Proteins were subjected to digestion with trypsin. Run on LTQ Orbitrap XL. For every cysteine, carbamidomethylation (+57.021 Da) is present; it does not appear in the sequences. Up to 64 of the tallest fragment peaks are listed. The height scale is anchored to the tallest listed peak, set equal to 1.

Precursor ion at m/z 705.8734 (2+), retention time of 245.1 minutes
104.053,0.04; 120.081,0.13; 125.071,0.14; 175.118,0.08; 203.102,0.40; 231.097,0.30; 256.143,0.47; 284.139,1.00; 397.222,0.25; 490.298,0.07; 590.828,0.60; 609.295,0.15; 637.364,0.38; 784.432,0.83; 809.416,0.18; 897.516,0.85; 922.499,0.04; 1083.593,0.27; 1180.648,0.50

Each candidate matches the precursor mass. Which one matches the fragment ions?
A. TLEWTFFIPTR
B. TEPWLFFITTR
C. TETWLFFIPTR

B, peptide TEPWLFFITTR.

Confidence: 99%
Ion assignments:
120.08,imm(F)
175.12,y1
203.10,a2
231.10,b2
256.14,internal-PW-CO
284.14,internal-PW
397.22,internal-PWL
490.30,y4
590.83,y9(2+)
609.30,b5-H2O
637.36,y5
784.43,y6
897.52,y7
1083.59,y8
1180.65,y9